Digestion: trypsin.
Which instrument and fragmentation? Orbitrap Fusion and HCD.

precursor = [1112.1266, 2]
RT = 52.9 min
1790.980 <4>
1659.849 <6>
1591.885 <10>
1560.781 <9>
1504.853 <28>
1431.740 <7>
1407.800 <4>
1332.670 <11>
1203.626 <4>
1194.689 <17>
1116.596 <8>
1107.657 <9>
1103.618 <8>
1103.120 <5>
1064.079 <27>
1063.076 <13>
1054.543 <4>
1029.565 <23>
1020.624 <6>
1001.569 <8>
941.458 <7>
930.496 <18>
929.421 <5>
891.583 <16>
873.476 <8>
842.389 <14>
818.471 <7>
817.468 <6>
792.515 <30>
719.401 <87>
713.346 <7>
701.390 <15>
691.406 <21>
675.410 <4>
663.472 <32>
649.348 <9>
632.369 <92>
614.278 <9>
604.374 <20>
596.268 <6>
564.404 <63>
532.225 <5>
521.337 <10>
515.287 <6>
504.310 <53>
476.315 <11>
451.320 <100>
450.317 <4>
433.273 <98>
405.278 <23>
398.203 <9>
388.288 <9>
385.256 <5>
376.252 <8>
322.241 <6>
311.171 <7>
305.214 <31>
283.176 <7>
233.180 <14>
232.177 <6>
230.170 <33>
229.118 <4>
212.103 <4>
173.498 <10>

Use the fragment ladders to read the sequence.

The 2+ precursor at m/z 1112.1266 corresponds to a neutral mass of 2222.239 Da.

Reading the y ions from the C-terminus, with water plus a proton (19.018) as the start:
y1 451.320: +432.302 = K(+304.21)
y2 564.404: +113.084 = L/I
y3 663.472: +99.068 = V
y4 792.515: +129.043 = E
y5 891.583: +99.068 = V
y6 1020.624: +129.041 = E
y7 1107.657: +87.033 = S
y8 1194.689: +87.032 = S
y(n) 1407.800: +213.111 = perhaps G + R, or N + V (order unknown)
y(n) 1504.853: +97.053 = P
y(n) 1591.885: +87.032 = S
y(n) 1790.980: +199.095 = perhaps A + Q (order unknown)
Spacing between the final y ion and MH+: 432.27 = Q with the terminal +304.21

Reading from the N-terminal end, the b series starts at a proton (1.007):
b1 433.273: +432.266 = Q with the terminal +304.21
b2 504.310: +71.037 = A
b3 632.369: +128.059 = Q
b4 719.401: +87.032 = S
b6 873.476: +154.075 = perhaps G + P (order unknown)
b7 930.496: +57.020 = G
b8 1029.565: +99.069 = V
b9 1116.596: +87.031 = S
b10 1203.626: +87.030 = S
b11 1332.670: +129.044 = E
b12 1431.740: +99.070 = V
b13 1560.781: +129.041 = E
b14 1659.849: +99.068 = V
Subtract the last b ion from the whole peptide (MH+, less water): 545.39 = perhaps K(+304.21) + L/I (order unknown)

Between the cleavages of b 873.476 and y 1407.800, by the precursor mass: 57.02 = G

With a calculated mass of 2222.240 Da, [TMTpro]-QAQSPGGVSSEVEVLK[TMTpro] is the matched peptide. The masses do not tell L from I, so that choice is not read from the ladders.

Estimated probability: 99%
Peak annotations: int(PGG) at 212.103; int(EV) at 229.118; cleaved tag at 305.214; int(PGGV) at 311.171; int(PGGVS) at 398.203; a1 at 405.278; b1 at 433.273; y1 at 451.320; a2 at 476.315; b2 at 504.310; y2 at 564.404; a3 at 604.374; b3 at 632.369; y3 at 663.472; a4 at 691.406; b4-H2O at 701.390; b4 at 719.401; y4 at 792.515; b6 at 873.476; y5 at 891.583; b7 at 930.496; a8 at 1001.569; y6 at 1020.624; b8 at 1029.565; prec-H2O++ at 1103.120; prec-NH3++ at 1103.618; y7 at 1107.657; b9 at 1116.596; y8 at 1194.689; b10 at 1203.626; b11 at 1332.670; y11 at 1407.800; b12 at 1431.740; y12 at 1504.853; b13 at 1560.781; y13 at 1591.885; b14 at 1659.849; y15 at 1790.980